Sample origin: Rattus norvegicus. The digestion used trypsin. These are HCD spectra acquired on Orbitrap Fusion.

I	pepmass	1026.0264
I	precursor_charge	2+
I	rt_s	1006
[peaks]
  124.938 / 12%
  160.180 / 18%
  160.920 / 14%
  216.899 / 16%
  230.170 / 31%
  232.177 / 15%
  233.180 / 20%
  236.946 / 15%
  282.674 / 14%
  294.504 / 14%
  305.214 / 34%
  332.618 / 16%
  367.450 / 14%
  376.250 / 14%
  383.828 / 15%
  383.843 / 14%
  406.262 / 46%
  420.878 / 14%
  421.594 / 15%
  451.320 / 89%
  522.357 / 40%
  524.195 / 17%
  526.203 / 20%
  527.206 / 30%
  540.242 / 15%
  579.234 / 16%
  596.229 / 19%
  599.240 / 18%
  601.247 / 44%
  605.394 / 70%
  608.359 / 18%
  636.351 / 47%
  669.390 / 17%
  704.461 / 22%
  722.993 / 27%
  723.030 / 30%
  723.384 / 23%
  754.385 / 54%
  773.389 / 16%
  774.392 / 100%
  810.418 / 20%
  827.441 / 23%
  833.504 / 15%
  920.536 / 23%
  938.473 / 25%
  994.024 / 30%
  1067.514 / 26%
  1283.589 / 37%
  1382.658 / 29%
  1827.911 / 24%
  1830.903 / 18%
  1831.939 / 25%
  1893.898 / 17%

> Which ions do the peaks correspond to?
451.320	y1+
605.394	y3-CH4SO+
636.351	b3+
406.262	b1+
522.357	y2+
1283.589	b9+
305.214	whole tag
994.024	parent-CH4SO++
1382.658	b10+
1067.514	b7+
938.473	b6+
920.536	y6-CH4SO+
723.384	b4+
704.461	y4-CH4SO+
810.418	b5+
608.359	a3+
669.390	y3+
833.504	y5-CH4SO+

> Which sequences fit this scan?
[+304.2071]-TTESSQESEVM[+15.9949]AK[+304.2071] (99%)